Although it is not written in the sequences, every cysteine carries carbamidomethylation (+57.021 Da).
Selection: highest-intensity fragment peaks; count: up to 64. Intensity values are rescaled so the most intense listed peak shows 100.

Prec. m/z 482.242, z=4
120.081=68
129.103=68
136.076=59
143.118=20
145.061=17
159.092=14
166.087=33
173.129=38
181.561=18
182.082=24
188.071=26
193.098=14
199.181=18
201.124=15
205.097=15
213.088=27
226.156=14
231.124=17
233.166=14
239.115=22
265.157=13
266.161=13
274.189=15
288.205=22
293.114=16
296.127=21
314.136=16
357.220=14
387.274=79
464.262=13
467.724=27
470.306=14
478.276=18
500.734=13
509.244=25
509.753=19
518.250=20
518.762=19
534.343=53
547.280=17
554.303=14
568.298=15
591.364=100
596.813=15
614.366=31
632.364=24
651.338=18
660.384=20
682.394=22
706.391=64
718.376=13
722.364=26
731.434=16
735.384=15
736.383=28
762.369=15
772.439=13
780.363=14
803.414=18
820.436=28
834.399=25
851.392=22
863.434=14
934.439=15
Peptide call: KHTGPNSPDTANDGFVRL
Probability: 99%
Other contenders: nothing close
Elemental formula: C82H128N26O28; Intensity explained: 38%; Cleavages seen: 10 of 17; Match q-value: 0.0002; Order not shown by the fragments: K1-H2, T3-S7, P8-D9, R17-L18
Labelled peaks: 120.08 immonium F | 266.16 b2 | 288.21 y2 | 296.13 internal-PDT-H2O | 314.14 internal-PDT | 387.27 y3 | 467.72 b9^2 | 509.24 b10-H2O^2 | 518.25 b10^2 | 534.34 y4 | 591.36 y5 | 706.39 y6 | 722.36 b7 | 803.41 y7-NH3 | 820.44 y7 | 934.44 b9

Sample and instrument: The sample material stems from Homo sapiens. Protease for the digest: chymotrypsin. MS/MS on Orbitrap Eclipse, fragmentation by HCD.